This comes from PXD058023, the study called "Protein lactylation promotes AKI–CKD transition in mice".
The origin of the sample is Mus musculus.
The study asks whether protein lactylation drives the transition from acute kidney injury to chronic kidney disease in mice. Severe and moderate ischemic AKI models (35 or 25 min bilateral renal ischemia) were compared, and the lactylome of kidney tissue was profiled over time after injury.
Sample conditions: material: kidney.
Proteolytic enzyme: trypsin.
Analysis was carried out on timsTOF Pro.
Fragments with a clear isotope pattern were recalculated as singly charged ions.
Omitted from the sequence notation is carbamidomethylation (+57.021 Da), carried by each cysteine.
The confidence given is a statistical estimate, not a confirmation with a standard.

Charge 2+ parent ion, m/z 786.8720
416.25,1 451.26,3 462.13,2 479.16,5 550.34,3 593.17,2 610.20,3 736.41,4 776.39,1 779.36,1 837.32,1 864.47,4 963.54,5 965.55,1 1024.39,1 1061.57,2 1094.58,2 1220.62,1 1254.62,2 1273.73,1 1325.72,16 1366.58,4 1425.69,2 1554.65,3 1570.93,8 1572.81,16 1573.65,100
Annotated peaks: 479.16 [y4], 610.20 [y5], 837.32 [y7], 451.26 [b4], 550.34 [b5], 736.41 [b6], 864.47 [b7], 963.54 [b8], 1094.58 [b9], 1254.62 [b10], 1425.69 [b12], 462.13 [y4-NH3], 593.17 [y5-NH3]
Call: SHLIVWQVMCGNE
Match confidence: very strong, 99%
Other possibilities: -
Matched intensity: 20% | Protein match: C-Jun-amino-terminal kinase-interacting protein 4 (Spag9, Q58A65) | Protein positions: 1309-1321 | Observed mass: 1571.729 Da